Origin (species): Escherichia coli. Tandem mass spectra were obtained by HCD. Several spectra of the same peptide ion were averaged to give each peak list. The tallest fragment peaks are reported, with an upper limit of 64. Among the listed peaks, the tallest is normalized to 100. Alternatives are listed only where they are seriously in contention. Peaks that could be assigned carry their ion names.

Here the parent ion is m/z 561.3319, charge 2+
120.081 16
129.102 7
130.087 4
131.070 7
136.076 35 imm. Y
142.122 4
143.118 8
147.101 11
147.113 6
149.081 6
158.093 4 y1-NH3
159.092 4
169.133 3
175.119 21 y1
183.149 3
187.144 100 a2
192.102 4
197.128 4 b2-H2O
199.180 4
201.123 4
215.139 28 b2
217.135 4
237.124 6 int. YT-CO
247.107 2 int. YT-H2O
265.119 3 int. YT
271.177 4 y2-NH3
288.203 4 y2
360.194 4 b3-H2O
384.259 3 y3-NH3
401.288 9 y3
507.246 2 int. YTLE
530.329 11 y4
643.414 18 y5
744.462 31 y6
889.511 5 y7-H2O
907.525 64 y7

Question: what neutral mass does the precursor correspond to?
Computed: 1120.649 Da. Method: (m/z − 1.00728) × 2.

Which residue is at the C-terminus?
It is arginine (R).

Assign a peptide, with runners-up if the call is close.
TLYTLELLR (confidence 99%)

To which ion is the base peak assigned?
m/z: 187.144 | Ion: a2 | Description: the first 2 residues (TL), charge 1+, minus CO